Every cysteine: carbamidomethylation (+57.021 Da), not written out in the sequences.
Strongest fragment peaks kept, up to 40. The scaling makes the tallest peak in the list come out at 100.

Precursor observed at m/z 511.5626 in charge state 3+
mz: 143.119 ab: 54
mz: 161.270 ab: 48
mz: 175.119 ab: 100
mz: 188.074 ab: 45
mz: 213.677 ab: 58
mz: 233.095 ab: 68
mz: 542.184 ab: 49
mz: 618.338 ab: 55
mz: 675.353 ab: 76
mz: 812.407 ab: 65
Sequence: MENMTNHGTGWVR
ID confidence: probable
Modifications: none
Chemical formula: C63H97N21O20S2
Mass error: -0.0 ppm
Cleavages seen: 4 of 12
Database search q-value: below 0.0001
From protein: Translational GTPase TypA (typA, A0ACD4B2Q7)
Measured neutral mass: 1531.666 Da
Fragment assignments:
mz,ion
175.119,y1
675.353,y6
233.095,a2
812.407,y7
618.338,y5

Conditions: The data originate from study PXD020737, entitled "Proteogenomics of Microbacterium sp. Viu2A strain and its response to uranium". The sample under study is from Microbacterium sp. Experimental condition: strain: Viu2A. Proteins were digested with trypsin. Spectra from Q Exactive HF.